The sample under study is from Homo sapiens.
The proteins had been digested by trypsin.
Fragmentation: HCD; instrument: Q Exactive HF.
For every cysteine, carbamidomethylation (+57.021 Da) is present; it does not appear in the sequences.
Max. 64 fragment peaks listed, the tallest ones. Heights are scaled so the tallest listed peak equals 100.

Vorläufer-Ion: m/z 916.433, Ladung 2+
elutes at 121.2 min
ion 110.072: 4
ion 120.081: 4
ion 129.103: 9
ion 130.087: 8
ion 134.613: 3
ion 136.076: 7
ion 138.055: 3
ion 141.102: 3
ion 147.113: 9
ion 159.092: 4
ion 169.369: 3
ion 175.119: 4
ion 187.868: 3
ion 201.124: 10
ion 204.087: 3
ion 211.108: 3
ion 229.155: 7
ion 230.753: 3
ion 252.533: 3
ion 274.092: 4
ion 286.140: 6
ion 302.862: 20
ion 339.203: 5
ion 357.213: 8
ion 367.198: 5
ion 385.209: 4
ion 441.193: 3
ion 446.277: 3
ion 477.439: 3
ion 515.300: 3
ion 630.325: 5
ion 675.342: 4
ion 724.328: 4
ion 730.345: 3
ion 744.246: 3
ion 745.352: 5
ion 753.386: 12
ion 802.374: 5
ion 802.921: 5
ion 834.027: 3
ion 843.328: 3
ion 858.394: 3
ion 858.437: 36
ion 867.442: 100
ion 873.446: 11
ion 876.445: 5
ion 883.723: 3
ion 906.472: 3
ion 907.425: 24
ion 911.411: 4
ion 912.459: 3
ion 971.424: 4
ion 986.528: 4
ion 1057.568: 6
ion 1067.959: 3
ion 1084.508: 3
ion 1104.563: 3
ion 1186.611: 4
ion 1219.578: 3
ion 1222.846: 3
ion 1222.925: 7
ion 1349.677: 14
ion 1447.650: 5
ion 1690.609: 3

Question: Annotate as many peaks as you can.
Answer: y1 147.11, y3 446.28, y6 843.33, y7 971.42, y8 1084.51, y11 1447.65, y11++ 724.33, y13++ 802.37, b3 286.14, b4 385.21, b10 1104.56, b11 1219.58, y1-H2O 129.10, y1-NH3 130.09, y4-H3PO4 515.30, y5-H3PO4 630.33, y6-H3PO4 745.35, y7-H3PO4 873.45, y8-H3PO4 986.53, y9-H3PO4 1057.57, y10-H3PO4 1186.61, y11-H3PO4 1349.68, y11-H3PO4++ 675.34, y13-H3PO4++ 753.39, y14-H3PO4++ 802.92, b2-H2O 211.11, b4-H2O 367.20, b7-H2O 730.35, a2 201.12, a4 357.21, prec-H3PO4++ 867.44, prec-H2O++ 907.43, immonium Y 136.08, immonium W 159.09

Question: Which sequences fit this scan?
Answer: EVGVYEALKDDS[Phospho]WLK
Posterior probability: 99%

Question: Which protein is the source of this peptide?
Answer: Malate dehydrogenase, cytoplasmic (MDH1, P40925), residues 206 to 220.

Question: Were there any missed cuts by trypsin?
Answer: 1, located after K9.

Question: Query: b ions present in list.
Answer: b3, b4, b10 and b11.